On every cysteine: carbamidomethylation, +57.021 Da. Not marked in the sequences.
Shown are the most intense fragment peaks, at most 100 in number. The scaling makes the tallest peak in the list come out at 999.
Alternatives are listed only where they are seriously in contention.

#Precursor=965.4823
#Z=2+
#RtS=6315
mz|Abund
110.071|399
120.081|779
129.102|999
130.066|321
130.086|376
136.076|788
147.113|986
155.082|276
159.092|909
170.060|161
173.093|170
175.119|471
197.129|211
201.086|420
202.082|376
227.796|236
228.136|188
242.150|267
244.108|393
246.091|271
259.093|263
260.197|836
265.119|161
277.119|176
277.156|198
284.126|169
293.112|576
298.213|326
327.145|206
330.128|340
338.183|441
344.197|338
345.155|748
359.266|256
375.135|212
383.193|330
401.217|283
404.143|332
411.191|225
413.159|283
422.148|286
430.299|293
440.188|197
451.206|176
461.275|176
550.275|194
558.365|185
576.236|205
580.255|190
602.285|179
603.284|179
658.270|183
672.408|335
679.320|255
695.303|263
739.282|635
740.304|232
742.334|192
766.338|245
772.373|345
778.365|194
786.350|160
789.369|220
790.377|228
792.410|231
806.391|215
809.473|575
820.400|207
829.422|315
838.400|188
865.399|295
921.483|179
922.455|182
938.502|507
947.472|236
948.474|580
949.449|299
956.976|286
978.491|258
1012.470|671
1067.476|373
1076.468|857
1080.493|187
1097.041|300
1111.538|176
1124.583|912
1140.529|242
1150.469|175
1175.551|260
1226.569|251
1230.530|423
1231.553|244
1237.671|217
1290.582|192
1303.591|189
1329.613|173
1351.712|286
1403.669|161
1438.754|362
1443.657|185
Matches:
#1 WGTFSNLWEHNQAVIK 0.99
Modifications: none
Calculated monoisotopic mass: 1928.9533 Da
Precursor mass error: -1.7 ppm
Explained intensity: 37%
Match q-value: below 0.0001
Source protein: Endothelin-converting enzyme 1 (Ece1, Q4PZA2)
Location: 145-160
Organism: Mus musculus
Marked peaks:
110.07 → H immonium
120.08 → F immonium
129.10 → y1-H2O
130.09 → y1-NH3
147.11 → y1
159.09 → W immonium
244.11 → b2
260.20 → y2
327.15 → b3-H2O
345.16 → b3
359.27 → y3
430.30 → y4
451.21 → int. HNQA
558.37 → y5
672.41 → y6
742.33 → b12-NH3++
786.35 → b13++
789.37 → b7-NH3
806.39 → b7
809.47 → y7
921.48 → y8-NH3
938.50 → y8
956.98 → precursor-NH3++
1124.58 → y9
1237.67 → y10
1351.71 → y11
1438.75 → y12

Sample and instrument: The biological material was derived from Mus musculus. For digestion, trypsin was used. MS/MS on Orbitrap Exploris 480, fragmentation by HCD.